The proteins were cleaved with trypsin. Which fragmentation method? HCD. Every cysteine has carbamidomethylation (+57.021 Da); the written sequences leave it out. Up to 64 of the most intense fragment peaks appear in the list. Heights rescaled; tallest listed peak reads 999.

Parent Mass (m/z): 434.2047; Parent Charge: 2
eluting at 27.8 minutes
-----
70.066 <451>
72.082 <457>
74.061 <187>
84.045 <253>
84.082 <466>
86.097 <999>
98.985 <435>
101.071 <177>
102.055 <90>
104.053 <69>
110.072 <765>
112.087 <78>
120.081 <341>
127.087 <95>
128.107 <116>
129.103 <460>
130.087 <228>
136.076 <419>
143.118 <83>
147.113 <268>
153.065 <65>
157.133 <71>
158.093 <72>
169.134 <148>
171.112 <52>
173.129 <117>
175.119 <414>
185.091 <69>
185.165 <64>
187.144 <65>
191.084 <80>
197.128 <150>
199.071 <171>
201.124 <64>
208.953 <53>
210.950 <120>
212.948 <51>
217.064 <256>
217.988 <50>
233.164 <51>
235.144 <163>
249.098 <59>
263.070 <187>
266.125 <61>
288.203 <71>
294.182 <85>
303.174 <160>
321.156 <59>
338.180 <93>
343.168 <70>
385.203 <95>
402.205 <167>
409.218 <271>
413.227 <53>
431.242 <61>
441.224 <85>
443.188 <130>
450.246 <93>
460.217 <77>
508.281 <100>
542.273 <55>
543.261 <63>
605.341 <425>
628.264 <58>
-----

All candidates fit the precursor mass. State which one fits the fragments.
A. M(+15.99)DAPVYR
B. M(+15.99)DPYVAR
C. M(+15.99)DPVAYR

Final answer: C, M(+15.99)DPVAYR. Count the b and y ions that match: 5 for A, 5 for B and 7 for C.

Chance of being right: 99%
Interpreted peaks: [(175.12, "y1"), (338.18, "y2"), (409.22, "y3"), (508.28, "y4"), (605.34, "y5"), (303.17, "y5^2+"), (263.07, "b2"), (158.09, "y1-NH3"), (321.16, "y2-NH3"), (199.07, "b2-CH4SO"), (402.21, "parent-CH4SO^2+"), (70.07, "immonium P"), (72.08, "immonium V"), (104.05, "immonium M"), (112.09, "immonium R-NH3"), (136.08, "immonium Y")]